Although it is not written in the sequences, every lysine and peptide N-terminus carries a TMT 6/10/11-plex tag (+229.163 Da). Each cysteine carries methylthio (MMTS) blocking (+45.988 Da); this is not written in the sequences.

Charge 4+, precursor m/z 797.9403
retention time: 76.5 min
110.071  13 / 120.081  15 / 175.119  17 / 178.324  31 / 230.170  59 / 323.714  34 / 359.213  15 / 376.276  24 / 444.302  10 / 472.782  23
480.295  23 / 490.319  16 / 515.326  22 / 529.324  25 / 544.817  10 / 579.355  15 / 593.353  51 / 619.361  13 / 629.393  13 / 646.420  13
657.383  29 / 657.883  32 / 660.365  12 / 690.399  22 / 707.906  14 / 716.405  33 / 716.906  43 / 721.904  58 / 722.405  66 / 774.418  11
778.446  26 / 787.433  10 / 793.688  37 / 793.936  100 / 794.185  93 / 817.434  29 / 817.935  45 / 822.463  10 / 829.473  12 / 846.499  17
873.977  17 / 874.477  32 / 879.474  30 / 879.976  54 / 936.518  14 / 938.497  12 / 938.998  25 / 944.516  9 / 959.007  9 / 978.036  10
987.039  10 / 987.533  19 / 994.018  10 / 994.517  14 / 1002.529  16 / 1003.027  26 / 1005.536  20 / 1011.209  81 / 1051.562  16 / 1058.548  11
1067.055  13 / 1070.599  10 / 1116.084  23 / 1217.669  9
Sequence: ENKNLQQEISDLTEQ[Deamidated]IAEGGKR
Confidence: very strong, 98%
Theoretical neutral mass: 3187.7293 Da
Precursor error: +0.9 ppm
Neutral mass: 3187.732 Da
Order not fixed by the main ion series: N2-N4, S10-D11, L12-T13, A17-E18, G19-K21
Marked peaks:
175.119: y1
230.170: whole tag
323.714: y4++
359.213: b1
472.782: b4++
480.295: y7++
529.324: b5++
544.817: y8++
593.353: b6++
629.393: y4-NH3
646.420: y4
657.383: b7++
657.883: b7++ isotope
716.405: y11++
716.906: y11++ isotope
721.904: b8++
722.405: b8++ isotope
778.446: b9++
793.688: precursor-NH3++++
793.936: precursor-NH3++++ isotope
794.185: precursor-NH3++++ 2nd isotope
817.434: y13++
817.935: y13++ isotope
829.473: y6-NH3
846.499: y6
873.977: y14++
874.477: y14++ isotope
879.474: b11++
879.976: b11++ isotope
938.497: y15++
938.998: y15++ isotope
978.036: b13-NH3++
994.018: y16-NH3++
994.517: y16-NH3++ isotope
1002.529: y16++
1003.027: y16++ isotope
1217.669: y9

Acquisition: Sample species: Mus musculus. Experimental condition: strain: C57BL/6J; material: quadriceps muscle; extract: TiO2 phosphopeptide enrichment (acetyl-lysine flow-through); sex: female; mixed groups: young, aged, aged + Corylin, pooled reference. Protease used: trypsin. Source instrument: Orbitrap Fusion Lumos.